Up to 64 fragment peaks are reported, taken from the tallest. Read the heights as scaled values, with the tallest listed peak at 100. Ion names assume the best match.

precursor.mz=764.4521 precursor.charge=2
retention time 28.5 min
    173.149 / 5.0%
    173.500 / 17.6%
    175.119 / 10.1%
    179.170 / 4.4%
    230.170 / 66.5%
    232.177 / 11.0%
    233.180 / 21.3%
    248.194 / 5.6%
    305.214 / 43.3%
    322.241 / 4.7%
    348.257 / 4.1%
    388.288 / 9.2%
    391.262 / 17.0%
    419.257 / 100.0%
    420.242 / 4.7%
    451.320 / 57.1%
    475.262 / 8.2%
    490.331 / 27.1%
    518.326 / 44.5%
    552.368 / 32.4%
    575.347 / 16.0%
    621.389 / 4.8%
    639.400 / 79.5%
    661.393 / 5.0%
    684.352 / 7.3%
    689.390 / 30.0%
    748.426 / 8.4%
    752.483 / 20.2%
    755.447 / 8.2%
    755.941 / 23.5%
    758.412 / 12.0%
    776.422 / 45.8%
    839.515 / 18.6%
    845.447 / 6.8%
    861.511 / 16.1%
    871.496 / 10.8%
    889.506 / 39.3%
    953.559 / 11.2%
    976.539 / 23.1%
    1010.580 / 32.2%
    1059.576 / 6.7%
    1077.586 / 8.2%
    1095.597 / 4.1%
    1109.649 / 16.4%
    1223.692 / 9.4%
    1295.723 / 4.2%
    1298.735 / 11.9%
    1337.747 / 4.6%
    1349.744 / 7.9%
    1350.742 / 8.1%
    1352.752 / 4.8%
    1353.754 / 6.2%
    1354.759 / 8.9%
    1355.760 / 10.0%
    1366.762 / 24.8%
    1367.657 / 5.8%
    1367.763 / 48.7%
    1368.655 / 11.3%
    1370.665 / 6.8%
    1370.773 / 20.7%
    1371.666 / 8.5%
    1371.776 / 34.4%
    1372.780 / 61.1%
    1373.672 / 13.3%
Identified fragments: 451.320 -> y1; 552.368 -> y2; 639.400 -> y3; 752.483 -> y4; 839.515 -> y5; 953.559 -> y6; 1010.580 -> y7; 1109.649 -> y8; 419.257 -> b1; 518.326 -> b2; 575.347 -> b3; 689.390 -> b4; 776.422 -> b5; 889.506 -> b6; 976.539 -> b7; 1077.586 -> b8; 621.389 -> y3-H2O; 758.412 -> b5-H2O; 871.496 -> b6-H2O; 1059.576 -> b8-H2O; 391.262 -> a1; 490.331 -> a2; 661.393 -> a4; 748.426 -> a5; 861.511 -> a6; 755.447 -> parent-H2O^2+; 755.941 -> parent-NH3^2+; 305.214 -> tag ion
Suggested sequence: [+304.2071]-NVGNSISTK[+304.2071] (confidence 99%)
Modified residues: a TMTpro tag on the N-terminus and a TMTpro tag on K9
Molecular formula: C53[13C]14H116N14[15N]4O21
Theoretical neutral mass: 1526.8914 Da
Precursor mass error: -1.1 ppm
Share of listed intensity explained: 60%
Bond coverage: 8 of 8
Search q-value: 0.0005
Protein: Protein 4.2 (Epb42, A6HPL9)
Protein positions: 413-421
Organism: Rattus norvegicus
Precursor neutral mass: 1526.890 Da
Residues whose order the peaks leave open: none

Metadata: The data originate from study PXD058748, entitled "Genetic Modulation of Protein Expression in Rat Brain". Derived from Rattus norvegicus. Conditions of this sample: material: whole brain. Proteolysis was carried out with trypsin. Which instrument and fragmentation? Orbitrap Fusion and HCD.